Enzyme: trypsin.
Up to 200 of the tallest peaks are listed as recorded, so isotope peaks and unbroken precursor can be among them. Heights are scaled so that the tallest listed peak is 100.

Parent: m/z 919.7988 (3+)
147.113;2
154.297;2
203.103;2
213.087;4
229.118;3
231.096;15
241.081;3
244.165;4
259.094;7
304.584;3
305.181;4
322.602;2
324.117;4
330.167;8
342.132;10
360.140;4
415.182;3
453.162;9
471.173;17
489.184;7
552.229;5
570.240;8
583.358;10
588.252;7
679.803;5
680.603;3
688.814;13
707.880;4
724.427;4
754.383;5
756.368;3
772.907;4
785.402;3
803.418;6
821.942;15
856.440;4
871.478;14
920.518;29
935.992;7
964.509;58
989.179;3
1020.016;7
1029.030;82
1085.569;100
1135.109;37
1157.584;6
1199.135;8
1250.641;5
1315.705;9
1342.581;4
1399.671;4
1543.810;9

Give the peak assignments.
y1+ at 147.113, int(EV) at 229.118, a2+ at 231.096, b2-H2O+ at 241.081, b2+ at 259.094, y3+ at 305.181, int(TEV) at 330.167, b3-H2O+ at 342.132, b3+ at 360.140, int(EGEV) at 415.182, b4-H2O+ at 471.173, b4+ at 489.184, b5-H2O+ at 570.240, b5+ at 588.252, y14++ at 707.880, y9+ at 803.418, y16++ at 821.942, y17++ at 871.478, y18++ at 935.992, y19++ at 964.509, y20-H2O++ at 1020.016, y20++ at 1029.030, y21++ at 1085.569, y22++ at 1135.109, y13+ at 1315.705, y15+ at 1543.810

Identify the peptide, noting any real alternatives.
EETEVIEGEVVEVQIDRPASSGVASK
Assignment confidence: almost certain

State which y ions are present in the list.
y1, y3, y9, y13, y14, y15, y16, y17, y18, y19, y20, y21 and y22.

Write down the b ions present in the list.
b2, b3, b4 and b5.

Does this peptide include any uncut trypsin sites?
Count: 0.

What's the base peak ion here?
The ion observed at m/z 1085.569 is y21++. It represents the last 21 residues (IEGEVVEVQIDRPASSGVASK), charge 2+.